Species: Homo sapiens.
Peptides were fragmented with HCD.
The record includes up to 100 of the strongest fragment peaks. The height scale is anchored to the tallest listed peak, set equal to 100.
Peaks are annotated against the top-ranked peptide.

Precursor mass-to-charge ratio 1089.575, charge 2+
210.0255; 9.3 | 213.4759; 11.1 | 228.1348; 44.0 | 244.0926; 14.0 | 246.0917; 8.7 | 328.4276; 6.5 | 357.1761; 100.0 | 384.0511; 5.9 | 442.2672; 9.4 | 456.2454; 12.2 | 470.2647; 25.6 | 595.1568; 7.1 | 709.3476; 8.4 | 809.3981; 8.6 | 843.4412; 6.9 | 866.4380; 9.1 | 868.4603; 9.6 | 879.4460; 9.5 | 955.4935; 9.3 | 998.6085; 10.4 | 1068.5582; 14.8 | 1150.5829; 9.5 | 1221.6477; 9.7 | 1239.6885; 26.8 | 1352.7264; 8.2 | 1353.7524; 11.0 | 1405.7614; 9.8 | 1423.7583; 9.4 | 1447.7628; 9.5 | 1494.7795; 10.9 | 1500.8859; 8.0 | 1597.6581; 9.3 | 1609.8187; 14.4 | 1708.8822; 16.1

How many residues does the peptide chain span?
21 residues long.

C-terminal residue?
Alanine, written A.

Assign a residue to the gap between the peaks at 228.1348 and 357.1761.
Measured gap 129.0413 versus residue mass 129.0426: a match to glutamate (E).

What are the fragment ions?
[(868.4603, "y8"), (955.4935, "y9"), (1068.5582, "y10"), (1352.7264, "y13"), (1423.7583, "y14"), (1494.7795, "y15"), (1609.8187, "y16"), (1708.8822, "y17"), (228.1348, "b2"), (357.1761, "b3"), (470.2647, "b4"), (1447.7628, "b14"), (1221.6477, "y12-NH3"), (1405.7614, "y14-H2O"), (809.3981, "b8-NH3"), (442.2672, "a4"), (244.0926, "internal NE"), (456.2454, "internal NEIV")]

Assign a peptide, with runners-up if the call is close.
#1 LNEIVDAANAVISHIDQTALA - very high, 99%